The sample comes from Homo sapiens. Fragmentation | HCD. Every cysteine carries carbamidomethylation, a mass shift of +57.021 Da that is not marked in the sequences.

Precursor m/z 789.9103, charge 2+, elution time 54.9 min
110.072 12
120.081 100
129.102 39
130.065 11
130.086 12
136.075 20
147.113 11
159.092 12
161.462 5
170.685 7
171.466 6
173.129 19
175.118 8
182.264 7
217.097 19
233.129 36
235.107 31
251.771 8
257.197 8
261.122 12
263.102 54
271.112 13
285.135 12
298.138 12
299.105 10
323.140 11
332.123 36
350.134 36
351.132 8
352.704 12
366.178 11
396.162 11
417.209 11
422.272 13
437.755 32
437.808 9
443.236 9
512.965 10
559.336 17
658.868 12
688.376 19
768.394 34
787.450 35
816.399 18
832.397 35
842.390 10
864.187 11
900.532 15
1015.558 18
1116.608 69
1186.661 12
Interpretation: FDSLTDLVEHFKK (very high)
Modified residues: none
Chemical formula: C73H111N17O22
Calculated mass: 1577.8090 Da
Backbone bonds with an ion: 10 of 12
Source protein: Tyrosine-protein phosphatase non-receptor type 6 (PTPN6, P29350)
Residues: 184-196
Peak assignments: 147.113: y1 | 422.272: y3 | 559.336: y4 | 688.376: y5 | 787.450: y6 | 900.532: y7 | 1015.558: y8 | 1116.608: y9 | 658.868: y11 2+ | 263.102: b2 | 350.134: b3 | 129.102: y1-H2O | 130.086: y1-NH3 | 257.197: y2-H2O | 332.123: b3-H2O | 235.107: a2 | 285.135: internal HF | 366.178: internal VEH | 110.072: imm(H) | 120.081: imm(F)